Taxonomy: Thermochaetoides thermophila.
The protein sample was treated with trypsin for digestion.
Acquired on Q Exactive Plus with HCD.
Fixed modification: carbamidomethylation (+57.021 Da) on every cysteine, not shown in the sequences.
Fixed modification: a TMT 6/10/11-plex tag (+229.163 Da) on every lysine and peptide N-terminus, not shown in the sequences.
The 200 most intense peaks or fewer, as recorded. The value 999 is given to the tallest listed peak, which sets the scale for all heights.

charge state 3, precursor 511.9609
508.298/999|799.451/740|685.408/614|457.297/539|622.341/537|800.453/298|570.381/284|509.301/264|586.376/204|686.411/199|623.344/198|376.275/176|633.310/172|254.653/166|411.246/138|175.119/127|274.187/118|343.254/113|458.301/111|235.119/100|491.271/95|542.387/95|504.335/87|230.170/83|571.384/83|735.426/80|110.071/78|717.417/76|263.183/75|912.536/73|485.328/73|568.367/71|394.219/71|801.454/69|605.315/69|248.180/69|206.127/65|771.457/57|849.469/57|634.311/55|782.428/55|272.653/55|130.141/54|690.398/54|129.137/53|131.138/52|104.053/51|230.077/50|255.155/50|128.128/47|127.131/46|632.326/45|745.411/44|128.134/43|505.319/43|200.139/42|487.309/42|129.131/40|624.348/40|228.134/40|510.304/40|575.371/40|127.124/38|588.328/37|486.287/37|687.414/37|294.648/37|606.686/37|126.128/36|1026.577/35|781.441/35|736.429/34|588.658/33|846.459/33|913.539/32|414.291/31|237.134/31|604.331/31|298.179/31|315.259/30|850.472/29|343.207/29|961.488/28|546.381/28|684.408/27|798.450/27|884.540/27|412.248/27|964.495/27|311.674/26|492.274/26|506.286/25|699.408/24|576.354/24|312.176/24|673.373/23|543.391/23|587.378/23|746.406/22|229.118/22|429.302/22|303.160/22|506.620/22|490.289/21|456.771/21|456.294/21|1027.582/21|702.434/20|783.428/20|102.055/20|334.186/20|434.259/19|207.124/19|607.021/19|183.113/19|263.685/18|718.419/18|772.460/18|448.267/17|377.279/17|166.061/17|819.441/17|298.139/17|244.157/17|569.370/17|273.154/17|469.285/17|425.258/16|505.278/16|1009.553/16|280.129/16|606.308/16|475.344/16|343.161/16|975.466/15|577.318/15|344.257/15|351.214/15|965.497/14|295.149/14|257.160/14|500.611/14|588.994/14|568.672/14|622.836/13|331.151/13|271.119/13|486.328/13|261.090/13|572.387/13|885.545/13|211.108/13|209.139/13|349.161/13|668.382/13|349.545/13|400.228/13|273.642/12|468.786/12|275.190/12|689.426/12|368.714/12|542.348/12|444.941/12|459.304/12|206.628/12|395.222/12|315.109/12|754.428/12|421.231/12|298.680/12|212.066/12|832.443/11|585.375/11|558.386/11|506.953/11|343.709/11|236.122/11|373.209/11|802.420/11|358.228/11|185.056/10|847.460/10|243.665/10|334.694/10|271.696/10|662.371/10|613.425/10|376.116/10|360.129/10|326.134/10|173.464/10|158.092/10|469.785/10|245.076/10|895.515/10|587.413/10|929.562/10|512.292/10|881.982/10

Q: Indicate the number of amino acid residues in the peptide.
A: It contains 11 residues.

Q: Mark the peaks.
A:
y1 175.12
y2 274.19
y3 411.25
y3^2+ 206.13
y4 508.30
y4^2+ 254.65
y5 622.34
y5^2+ 311.67
y6 735.43
y7 849.47
y8 964.50
b1 343.25
b2 457.30
b3 570.38
b4 685.41
b5 799.45
b6 912.54
b7 1026.58
y1-NH3 158.09
y2-NH3 257.16
y3-NH3 394.22
y4-H2O 490.29
y4-NH3 491.27
y5-NH3 605.32
y5-NH3^2+ 303.16
y7-NH3 832.44
b4-NH3 668.38
b5-H2O 781.44
b5-NH3 782.43
b6-NH3 895.52
b7-NH3 1009.55
a1 315.26
a2 429.30
a3 542.39
a5 771.46
a6 884.54
precursor-NH3^3+ 506.29
int. NI-CO 200.14
int. PH-CO 207.12
int. HV-CO 209.14
int. NI 228.13
int. ID 229.12
int. DN 230.08
int. PH 235.12
int. HV 237.13
int. PHV 334.19
int. NID 343.16
int. NPH 349.16
immonium H 110.07
cleaved tag 230.17
reporter ion 126.13
reporter ion 127.12
reporter ion 127.13
reporter ion 128.13
reporter ion 128.13
reporter ion 129.13
reporter ion 129.14
reporter ion 130.14
reporter ion 131.14
y3^2+ isotope 206.63
int. PH isotope 236.12
y4^2+ isotope 255.16
y2 isotope 275.19
b1 isotope 344.26
y3-NH3 isotope 395.22
y3 isotope 412.25
b2 isotope 458.30
b2 2nd isotope 459.30
y4-NH3 isotope 492.27
precursor-NH3^3+ isotope 506.62
precursor-NH3^3+ 2nd isotope 506.95
y4 isotope 509.30
y4 2nd isotope 510.30
a3 isotope 543.39
b3 isotope 571.38
b3 2nd isotope 572.39
y5 isotope 623.34
y5 2nd isotope 624.35
b4 isotope 686.41
b4 2nd isotope 687.41
y6 isotope 736.43
a5 isotope 772.46
b5-NH3 isotope 783.43
b5 isotope 800.45
b5 2nd isotope 801.45
y7 isotope 850.47
a6 isotope 885.55
b6 isotope 913.54
y8 isotope 965.50
b7 isotope 1027.58

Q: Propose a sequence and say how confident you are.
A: LNIDNINPHVR (prob. 0.99)

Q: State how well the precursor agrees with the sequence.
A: The mass error is -1.1 ppm, as the calculated m/z is 511.9615.

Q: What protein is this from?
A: Glutamate pyruvate transaminase (CTHT_0044020, G0S8Z8, Chaetomium thermophilum), residues 11 to 21.